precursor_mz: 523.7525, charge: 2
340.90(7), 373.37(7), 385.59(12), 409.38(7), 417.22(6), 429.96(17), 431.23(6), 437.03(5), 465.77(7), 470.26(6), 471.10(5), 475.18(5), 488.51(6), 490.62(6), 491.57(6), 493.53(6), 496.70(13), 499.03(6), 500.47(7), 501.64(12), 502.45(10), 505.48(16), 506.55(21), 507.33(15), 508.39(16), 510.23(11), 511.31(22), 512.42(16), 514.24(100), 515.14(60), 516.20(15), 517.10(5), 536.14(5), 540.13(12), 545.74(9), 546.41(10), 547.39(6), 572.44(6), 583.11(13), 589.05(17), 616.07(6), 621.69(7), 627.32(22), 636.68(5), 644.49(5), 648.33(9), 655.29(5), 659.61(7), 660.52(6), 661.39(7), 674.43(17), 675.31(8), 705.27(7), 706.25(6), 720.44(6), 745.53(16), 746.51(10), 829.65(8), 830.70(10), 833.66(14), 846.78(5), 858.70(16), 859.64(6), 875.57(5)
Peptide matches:
1. GMLAWDPEK	99%
Calculated monoisotopic mass: 1045.4903 Da; Precursor mass error: +0.2 ppm; Bonds covered: 2 of 8; Precursor neutral mass: 1045.490 Da
Explained peaks:
340.90(7) = ?, 373.37(7) = ?, 385.59(12) = ?, 409.38(7) = ?, 417.22(6) = ?, 429.96(17) = y_7^2, 431.23(6) = ?, 437.03(5) = ?, 465.77(7) = ?, 470.26(6) = y_4-H2O, 471.10(5) = ?, 475.18(5) = ?, 488.51(6) = ?, 490.62(6) = ?, 491.57(6) = ?, 493.53(6) = ?, 496.70(13) = ?, 499.03(6) = ?, 500.47(7) = ?, 501.64(12) = ?, 502.45(10) = ?, 505.48(16) = ?, 506.55(21) = ?, 507.33(15) = ?, 508.39(16) = ?, 510.23(11) = ?, 511.31(22) = ?, 512.42(16) = ?, 514.24(100) = ?, 515.14(60) = ?, 516.20(15) = ?, 517.10(5) = ?, 536.14(5) = ?, 540.13(12) = ?, 545.74(9) = ?, 546.41(10) = ?, 547.39(6) = ?, 572.44(6) = ?, 583.11(13) = ?, 589.05(17) = ?, 616.07(6) = ?, 621.69(7) = ?, 627.32(22) = ?, 636.68(5) = ?, 644.49(5) = ?, 648.33(9) = ?, 655.29(5) = ?, 659.61(7) = ?, 660.52(6) = ?, 661.39(7) = ?, 674.43(17) = y_5 or b_6, 675.31(8) = ?, 705.27(7) = ?, 706.25(6) = ?, 720.44(6) = ?, 745.53(16) = y_6, 746.51(10) = y_6+i, 829.65(8) = ?, 830.70(10) = ?, 833.66(14) = ?, 846.78(5) = ?, 858.70(16) = y_7, 859.64(6) = y_7+i, 875.57(5) = ?

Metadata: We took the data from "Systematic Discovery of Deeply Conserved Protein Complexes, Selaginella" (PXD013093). Source organism: Selaginella moellendorffii. Recorded for this sample: run type: fraction series; material: green tissue; extract: native protein extract, size exclusion chromatography; fraction: SEC fraction 05. Enzyme: trypsin. Note that the instrument was Orbitrap Fusion Lumos. Fragments were measured at unit resolution, so match them within 0.5 m/z.